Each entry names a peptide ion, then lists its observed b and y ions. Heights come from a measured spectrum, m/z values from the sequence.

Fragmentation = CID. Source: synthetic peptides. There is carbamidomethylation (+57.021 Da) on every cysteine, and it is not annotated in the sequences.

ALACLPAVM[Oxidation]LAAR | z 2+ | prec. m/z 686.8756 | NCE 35
844.471 / 1000 <y8>; 529.280 / 300 <b5>; 594.815 / 170 <y11 2+>; 957.555 / 130 <y9>
416.196 / 80 <b4>; 577.313 / 80 <y5>; 559.296 / 70 <y10 2+>; 796.439 / 40 <b8>
317.193 / 30 <y3>; 430.277 / 30 <y4>; 651.357 / 30 <y12 2+>; 1117.586 / 30 <y10>
246.156 / 20 <y2>; 422.739 / 20 <y8 2+>; 479.281 / 20 <y9 2+>; 626.333 / 20 <b6>
676.381 / 20 <y6>; 747.418 / 20 <y7>; 943.474 / 20 <b9>; 1127.595 / 20 <b11>
1188.623 / 20 <y11>; 256.166 / 10 <b3>; 697.370 / 10 <b7>; 1056.558 / 10 <b10>
1198.632 / 10 <b12>

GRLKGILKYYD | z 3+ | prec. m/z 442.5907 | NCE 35
596.864 / 1000 <b10 2+>; 701.350 / 703 <y5>; 433.800 / 676 <b8 2+>; 455.309 / 676 <b4>
588.266 / 487 <y4>; 313.211 / 243 <b6 2+>; 515.332 / 243 <b9 2+>; 297.108 / 216 <y2>
327.214 / 216 <b3>; 369.753 / 189 <b7 2+>; 407.721 / 162 <y6 2+>; 214.130 / 135 <b2>
436.232 / 135 <y7 2+>; 512.330 / 135 <b5>; 556.821 / 135 <y9 2+>; 134.045 / 108 <y1>
351.179 / 108 <y5 2+>; 625.414 / 108 <b6>; 738.498 / 108 <b7>; 228.158 / 81 <b4 2+>
256.669 / 81 <b5 2+>; 460.171 / 81 <y3>; 871.456 / 81 <y7>; 866.593 / 54 <b8>
814.435 / 27 <y6>

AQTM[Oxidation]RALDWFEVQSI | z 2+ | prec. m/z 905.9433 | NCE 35
840.396 / 1000 <b14 2+>; 796.880 / 800 <b13 2+>; 788.408 / 580 <b7>; 1236.583 / 520 <b10>
1089.515 / 490 <b9>; 1464.694 / 470 <b12>; 732.851 / 440 <b12 2+>; 722.372 / 270 <y6>
1365.626 / 260 <b11>; 683.316 / 220 <b11 2+>; 575.304 / 120 <y5>; 347.193 / 100 <y3>
1023.478 / 90 <y8>; 806.395 / 80 <y13 2+>; 446.261 / 70 <y4>; 675.324 / 70 <b6>
604.287 / 30 <b5>; 618.795 / 30 <b10 2+>; 755.872 / 20 <y12 2+>; 870.425 / 20 <y14 2+>
1136.562 / 20 <y9>; 1363.700 / 10 <y11>; 1592.753 / 10 <b13>

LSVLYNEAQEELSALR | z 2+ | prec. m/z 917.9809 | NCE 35
1259.623 / 1000 <y11>; 1016.537 / 740 <y9>; 817.441 / 560 <y7>; 1422.686 / 550 <y12>
446.272 / 530 <y4>; 1145.580 / 460 <y10>; 688.399 / 440 <y6>; 945.500 / 430 <y8>
559.356 / 340 <y5>; 890.462 / 280 <b8>; 768.389 / 270 <y13 2+>; 819.425 / 180 <b7>
1147.563 / 180 <b10>; 359.240 / 170 <y3>; 861.439 / 170 <y15 2+>; 1389.690 / 170 <b12>
1276.606 / 150 <b11>; 711.847 / 120 <y12 2+>; 288.203 / 110 <y2>; 576.339 / 110 <b5>
690.382 / 100 <b6>; 413.276 / 90 <b4>; 1535.770 / 90 <y13>; 1018.520 / 80 <b9>
630.315 / 70 <y11 2+>; 1476.722 / 60 <b13>; 300.192 / 50 <b3>; 573.293 / 50 <y10 2+>
1547.759 / 50 <b14>; 1660.843 / 50 <b15>; 473.254 / 40 <y8 2+>; 508.772 / 40 <y9 2+>

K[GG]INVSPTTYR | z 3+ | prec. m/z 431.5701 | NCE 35
319.169 / 1000 <y5 2+>; 328.690 / 920 <b5 2+>; 637.330 / 780 <y5>; 569.341 / 520 <b4>
656.373 / 480 <b5>; 412.219 / 130 <y7 2+>; 362.685 / 110 <y6 2+>; 540.278 / 90 <y4>
470.272 / 60 <b3>; 285.174 / 50 <b4 2+>; 356.229 / 50 <b2>; 439.230 / 50 <y3>
338.182 / 40 <y2>; 469.241 / 40 <y8 2+>; 377.216 / 30 <b6 2+>; 478.264 / 20 <b8 2+>
175.119 / 10 <y1>; 525.783 / 10 <y9 2+>; 559.796 / 10 <b9 2+>

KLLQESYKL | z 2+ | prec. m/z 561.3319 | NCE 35
862.467 / 1000 <b7>; 880.477 / 420 <y7>; 993.562 / 340 <y8>; 495.785 / 180 <b8 2+>
510.292 / 150 <y4>; 767.393 / 150 <y6>; 990.562 / 150 <b8>; 260.197 / 140 <y2>
612.372 / 130 <b5>; 699.404 / 130 <b6>; 639.335 / 120 <y5>; 355.270 / 100 <b3>
242.186 / 80 <b2>; 483.329 / 60 <b4>; 423.260 / 50 <y3>; 320.171 / 20 <y5 2+>

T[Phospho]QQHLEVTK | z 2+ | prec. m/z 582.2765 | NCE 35
726.414 / 1000 <y6>; 491.769 / 390 <y8 2+>; 854.473 / 390 <y7>; 347.229 / 290 <y3>
476.271 / 270 <y4>; 248.160 / 230 <y2>; 916.392 / 150 <b7>; 458.700 / 140 <b7 2+>
817.324 / 140 <b6>; 1017.440 / 140 <b8>; 589.356 / 120 <y5>; 438.138 / 110 <b3>
688.281 / 100 <b5>; 427.740 / 90 <y7 2+>; 310.080 / 80 <b2>; 575.197 / 70 <b4>
509.224 / 50 <b8 2+>; 982.532 / 50 <y8>; 363.711 / 30 <y6 2+>; 295.181 / 10 <y5 2+>
344.644 / 10 <b5 2+>